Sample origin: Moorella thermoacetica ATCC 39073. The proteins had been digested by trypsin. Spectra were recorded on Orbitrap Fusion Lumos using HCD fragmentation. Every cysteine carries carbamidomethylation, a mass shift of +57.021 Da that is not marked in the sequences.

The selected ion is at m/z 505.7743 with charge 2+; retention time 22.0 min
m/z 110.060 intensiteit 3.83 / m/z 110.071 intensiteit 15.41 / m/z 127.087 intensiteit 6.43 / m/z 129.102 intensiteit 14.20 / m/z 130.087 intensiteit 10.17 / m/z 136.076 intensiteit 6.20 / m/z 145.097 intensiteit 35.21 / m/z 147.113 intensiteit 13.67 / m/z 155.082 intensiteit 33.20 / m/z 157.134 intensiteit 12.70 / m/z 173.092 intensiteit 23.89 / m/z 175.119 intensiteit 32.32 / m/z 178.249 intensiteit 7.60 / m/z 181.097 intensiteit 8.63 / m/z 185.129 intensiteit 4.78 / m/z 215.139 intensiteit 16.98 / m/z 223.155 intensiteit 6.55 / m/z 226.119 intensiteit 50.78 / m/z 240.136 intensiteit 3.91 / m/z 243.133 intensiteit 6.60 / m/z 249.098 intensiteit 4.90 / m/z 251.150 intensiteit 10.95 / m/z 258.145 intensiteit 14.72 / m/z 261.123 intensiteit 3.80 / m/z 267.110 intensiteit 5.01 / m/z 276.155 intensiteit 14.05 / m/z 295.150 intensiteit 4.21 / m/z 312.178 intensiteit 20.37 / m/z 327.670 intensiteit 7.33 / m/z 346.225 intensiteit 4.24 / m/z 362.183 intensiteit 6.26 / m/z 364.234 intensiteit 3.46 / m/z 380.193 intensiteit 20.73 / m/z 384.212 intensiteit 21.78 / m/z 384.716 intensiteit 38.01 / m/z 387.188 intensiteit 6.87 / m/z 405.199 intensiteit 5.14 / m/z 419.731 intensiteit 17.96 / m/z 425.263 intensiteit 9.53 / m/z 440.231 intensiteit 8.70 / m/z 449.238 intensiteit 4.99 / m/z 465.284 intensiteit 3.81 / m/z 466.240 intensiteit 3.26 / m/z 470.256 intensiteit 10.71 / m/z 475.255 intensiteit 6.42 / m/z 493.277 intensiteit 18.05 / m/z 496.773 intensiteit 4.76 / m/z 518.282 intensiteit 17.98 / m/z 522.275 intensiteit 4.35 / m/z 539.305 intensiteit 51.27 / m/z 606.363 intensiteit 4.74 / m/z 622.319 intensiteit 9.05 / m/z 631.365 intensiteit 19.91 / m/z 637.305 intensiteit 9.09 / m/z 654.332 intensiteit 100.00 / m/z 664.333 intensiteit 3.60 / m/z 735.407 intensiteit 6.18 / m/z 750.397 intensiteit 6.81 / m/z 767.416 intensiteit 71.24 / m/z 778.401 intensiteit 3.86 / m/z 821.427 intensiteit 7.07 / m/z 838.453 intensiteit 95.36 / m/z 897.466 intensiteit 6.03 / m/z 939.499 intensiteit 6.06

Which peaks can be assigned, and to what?
175.119 is y(1) +R; 312.178 is y(2) +H; 425.263 is y(3) +L; 539.305 is y(4) +N; 654.332 is y(5) +D; 327.670 is y(5)(2+); 767.416 is y(6) +L; 384.212 is y(6)(2+); 838.453 is y(7) +A; 419.731 is y(7)(2+); 939.499 is y(8) +T; 470.256 is y(8)(2+); 173.092 is b(2) +AT; 295.150 is y(2)-NH3; 522.275 is y(4)-NH3; 637.305 is y(5)-NH3; 750.397 is y(6)-NH3; 821.427 is y(7)-NH3; 155.082 is b(2)-H2O; 226.119 is b(3)-H2O; 145.097 is a(2); 157.134 is int AL-CO; 185.129 is int AL; 223.155 is int LH-CO; 251.150 is int LH; 110.071 is imm. H

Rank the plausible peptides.
ATALDNLHR (high, 99%)
Looks chimeric with: LEHLLEEK/2 at m/z 505.78, with 147.113 is y(1); 243.133 is b(2); 276.155 is y(2); 380.193 is b(3); 405.199 is y(3); 493.277 is b(4); 518.282 is y(4); 606.363 is b(5); 631.365 is y(5); 735.407 is b(6); 897.466 is y(7)